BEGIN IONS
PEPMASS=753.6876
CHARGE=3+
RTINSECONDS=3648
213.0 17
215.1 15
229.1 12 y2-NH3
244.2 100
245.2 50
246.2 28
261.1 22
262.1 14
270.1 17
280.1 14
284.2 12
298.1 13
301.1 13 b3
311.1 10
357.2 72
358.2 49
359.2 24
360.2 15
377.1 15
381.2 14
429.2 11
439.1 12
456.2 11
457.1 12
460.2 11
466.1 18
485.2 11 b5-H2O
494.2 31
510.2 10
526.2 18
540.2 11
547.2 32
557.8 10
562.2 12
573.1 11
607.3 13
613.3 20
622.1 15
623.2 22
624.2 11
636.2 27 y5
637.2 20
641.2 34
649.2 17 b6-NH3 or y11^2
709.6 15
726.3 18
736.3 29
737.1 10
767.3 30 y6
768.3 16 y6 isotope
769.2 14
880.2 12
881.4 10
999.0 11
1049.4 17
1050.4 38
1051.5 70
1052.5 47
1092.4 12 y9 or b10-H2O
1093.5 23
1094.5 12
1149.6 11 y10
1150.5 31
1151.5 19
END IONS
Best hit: NGESDYPVTFGPDIMNYLAR
Certainty: 99%
PTMs: none | Elemental formula: C100H147N25O33S | Share of listed intensity explained: 11% | Backbone bonds with an ion: 4 of 19 | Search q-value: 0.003 | From protein: Type II restriction enzyme BsuMI component YdiS (ydiS, O34885) | Protein positions: 164-183 | Neutral mass: 2258.041 Da | Residues whose order the peaks leave open: N1-E3, S4-F10, G11-I14, N16-R20

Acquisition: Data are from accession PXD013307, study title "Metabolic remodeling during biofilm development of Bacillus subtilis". Sampled organism(s): Bacillus subtilis subsp. subtilis NCIB 3610 = ATCC 6051 = DSM 10. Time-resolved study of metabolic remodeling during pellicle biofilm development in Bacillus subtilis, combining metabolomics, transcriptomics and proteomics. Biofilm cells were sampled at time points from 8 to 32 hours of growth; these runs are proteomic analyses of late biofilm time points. Sample details: strain: NCIB 3610; material: pellicle biofilm cells; time: 32 h. Proteolysis was carried out with trypsin. The spectra were recorded with HCD fragmentation. MS2 resolution: low (0.5 m/z tolerance).